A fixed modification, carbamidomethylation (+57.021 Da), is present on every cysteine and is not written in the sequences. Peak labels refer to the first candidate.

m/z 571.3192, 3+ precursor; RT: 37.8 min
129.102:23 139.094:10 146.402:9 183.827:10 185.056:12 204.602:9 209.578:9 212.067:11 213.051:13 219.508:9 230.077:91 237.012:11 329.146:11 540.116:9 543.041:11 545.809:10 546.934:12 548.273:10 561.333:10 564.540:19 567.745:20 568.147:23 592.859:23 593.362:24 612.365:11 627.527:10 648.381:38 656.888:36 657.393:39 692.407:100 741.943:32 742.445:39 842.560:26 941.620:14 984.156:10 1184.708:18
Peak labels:
212.07: b2-H2O+
213.05: b2-NH3+
230.08: b2+
329.15: b3+
592.86: y11++
593.36: y11++ M+1
648.38: y12-NH3++
656.89: y12++
657.39: y12++ M+1
692.41: y13++
741.94: y14++
742.45: y14++ M+1
842.56: y8+
941.62: y9+
1184.71: y11+
Candidate peptides: {"DNVAQNEVAKKRVAVA": "fairly confident"}
Modified residues: none
Explained intensity: 67%
Bond coverage: 6 of 15
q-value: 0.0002
From protein: Vesicle-associated membrane protein/synaptobrevin-binding protein isoform X1 (LOC113494037, A0A7E5VI16)
Residues: 138-153
Taxon: Trichoplusia ni
Neutral mass: 1710.936 Da

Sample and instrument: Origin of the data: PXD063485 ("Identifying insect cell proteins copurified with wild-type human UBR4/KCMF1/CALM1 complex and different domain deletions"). This one is from Trichoplusia ni. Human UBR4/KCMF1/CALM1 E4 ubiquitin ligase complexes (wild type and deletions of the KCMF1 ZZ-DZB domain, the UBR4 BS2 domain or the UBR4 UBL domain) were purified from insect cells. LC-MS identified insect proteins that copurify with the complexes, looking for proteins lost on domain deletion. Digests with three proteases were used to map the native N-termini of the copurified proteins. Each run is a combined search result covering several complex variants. Conditions of this sample: strain: High Five cells; material: purified recombinant human UBR4/KCMF1/CALM1 complex with copurified insect proteins; extract: HisTrap affinity and size-exclusion purification. The peptides come from proteins digested with Asp-N. How were the spectra acquired? On Orbitrap Exploris 480, using HCD.